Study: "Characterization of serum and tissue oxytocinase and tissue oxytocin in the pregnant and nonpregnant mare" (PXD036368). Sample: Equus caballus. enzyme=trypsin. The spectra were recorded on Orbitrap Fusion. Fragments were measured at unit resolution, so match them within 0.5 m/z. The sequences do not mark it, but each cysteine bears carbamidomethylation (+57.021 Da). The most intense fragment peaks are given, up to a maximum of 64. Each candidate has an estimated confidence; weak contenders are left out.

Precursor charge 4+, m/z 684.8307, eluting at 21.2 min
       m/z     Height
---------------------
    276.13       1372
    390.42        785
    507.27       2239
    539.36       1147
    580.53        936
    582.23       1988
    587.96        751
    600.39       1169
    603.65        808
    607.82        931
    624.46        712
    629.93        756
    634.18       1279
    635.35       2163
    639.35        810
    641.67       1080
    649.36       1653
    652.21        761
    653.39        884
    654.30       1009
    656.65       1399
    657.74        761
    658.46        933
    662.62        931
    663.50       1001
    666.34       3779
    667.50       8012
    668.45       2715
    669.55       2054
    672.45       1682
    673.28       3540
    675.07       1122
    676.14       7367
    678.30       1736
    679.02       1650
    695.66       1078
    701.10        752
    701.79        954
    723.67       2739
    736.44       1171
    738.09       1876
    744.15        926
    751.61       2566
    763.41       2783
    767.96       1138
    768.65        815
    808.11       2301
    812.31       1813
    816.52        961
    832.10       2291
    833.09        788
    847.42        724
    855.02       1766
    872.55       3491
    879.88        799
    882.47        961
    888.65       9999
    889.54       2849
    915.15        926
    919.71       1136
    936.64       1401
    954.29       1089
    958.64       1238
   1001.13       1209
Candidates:
  RLQEDKEQM[+15.9949]AQQLEQETQGFQR (confident, 99%)
Molecular formula: C112H182N36O42S
Precursor error: +0.1 ppm
Explained intensity: 21%
Bond coverage: 9 of 21
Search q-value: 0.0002
Species: Equus caballus
Order not fixed by the main ion series: R1-E7, Q8-M9, A10-Q12, G19-R22
Assigned peaks:
m/z 507.27: y(4)
m/z 587.96: b(9)++
m/z 624.46: b(5)-H2O
m/z 635.35: y(5)
m/z 673.28: y(11)-H2O++
m/z 736.44: y(6)
m/z 751.61: b(12)++
m/z 808.11: b(13)++
m/z 847.42: y(7)-H2O
m/z 872.55: b(14)++
m/z 882.47: b(7)-NH3
m/z 919.71: y(15)++
m/z 936.64: b(15)++
m/z 1001.13: b(16)++